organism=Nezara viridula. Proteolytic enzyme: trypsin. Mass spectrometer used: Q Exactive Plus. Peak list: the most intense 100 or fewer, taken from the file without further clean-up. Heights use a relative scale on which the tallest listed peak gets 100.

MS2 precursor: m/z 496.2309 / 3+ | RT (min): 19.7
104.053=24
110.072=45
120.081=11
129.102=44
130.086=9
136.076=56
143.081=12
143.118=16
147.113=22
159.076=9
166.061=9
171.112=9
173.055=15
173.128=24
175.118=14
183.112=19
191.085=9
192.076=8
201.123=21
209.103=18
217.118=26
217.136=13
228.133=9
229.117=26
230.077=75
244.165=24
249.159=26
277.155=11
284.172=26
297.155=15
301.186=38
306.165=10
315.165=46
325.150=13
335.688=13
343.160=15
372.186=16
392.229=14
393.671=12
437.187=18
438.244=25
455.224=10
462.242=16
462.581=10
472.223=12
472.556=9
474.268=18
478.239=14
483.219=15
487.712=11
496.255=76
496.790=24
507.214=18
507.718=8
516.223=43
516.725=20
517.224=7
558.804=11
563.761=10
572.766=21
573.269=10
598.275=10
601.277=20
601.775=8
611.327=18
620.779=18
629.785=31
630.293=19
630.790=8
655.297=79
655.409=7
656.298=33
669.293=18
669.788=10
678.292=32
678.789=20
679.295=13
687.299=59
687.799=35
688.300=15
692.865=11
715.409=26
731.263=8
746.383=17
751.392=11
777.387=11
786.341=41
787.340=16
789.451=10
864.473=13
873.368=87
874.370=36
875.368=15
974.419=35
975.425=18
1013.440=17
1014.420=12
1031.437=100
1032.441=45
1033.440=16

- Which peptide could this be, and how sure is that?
  LN[Deamidated]GGLGTSMGC[Carbamidomethyl]HGPK (almost certain)

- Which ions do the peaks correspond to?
  * 1031.437 = y10
* 873.368 = y8
* 655.297 = y6
* 230.077 = N[Deamidated]GG internal
* 687.299 = y14++
* 315.165 = a4
* 1032.441 = y10 isotope
* 110.072 = H immonium
* 129.102 = y1-H2O
* 516.223 = y10++
* 786.341 = y7
* 301.186 = y3
* 874.370 = y8 isotope
* 687.799 = y14++ isotope
* 974.419 = y9
* 656.298 = y6 isotope
* 678.292 = y14-H2O++
* 629.785 = y13++
* 229.117 = b2
* 438.244 = y4
* 244.165 = y2
* 104.053 = M immonium
* 147.113 = y1
* 201.123 = a2
* 572.766 = y11++
* 678.789 = y14-H2O++ isotope
* 516.725 = y10++ isotope
* 601.277 = y12++
* 630.293 = y13++ isotope
* 507.214 = y10-H2O++
* 437.187 = y8++
* 975.425 = y9 isotope
* 620.779 = y13-H2O++
* 143.118 = GL-CO internal
* 1033.440 = y10 2nd isotope
* 787.340 = y7 isotope
* 875.368 = y8 2nd isotope
* 688.300 = y14++ 2nd isotope
* 343.160 = b4
* 173.055 = N[Deamidated]G internal
* 679.295 = y14-H2O++ 2nd isotope
* 325.150 = b4-H2O
* 393.671 = y7++
* 1014.420 = y10-NH3
* 487.712 = y9++
* 598.275 = y5
* 573.269 = y11++ isotope
* 563.761 = y11-H2O++
* 159.076 = GT internal
* 130.086 = y1-NH3
* 171.112 = GL internal
* 228.133 = GGL internal
* 630.790 = y13++ 2nd isotope
* 507.718 = y10-H2O++ isotope
* 601.775 = y12++ isotope
* 517.224 = y10++ 2nd isotope

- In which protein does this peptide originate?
  UTP--glucose-1-phosphate uridylyltransferase (NEZAVI_LOCUS11781, A0A9P0HIG0), residues 132 to 146.

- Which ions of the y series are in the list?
  y1, y2, y3, y4, y5, y6, y7, y8, y9, y10, y11, y12, y13 and y14.

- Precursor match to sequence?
  The mass error is +0.3 ppm, as the calculated m/z is 496.2308.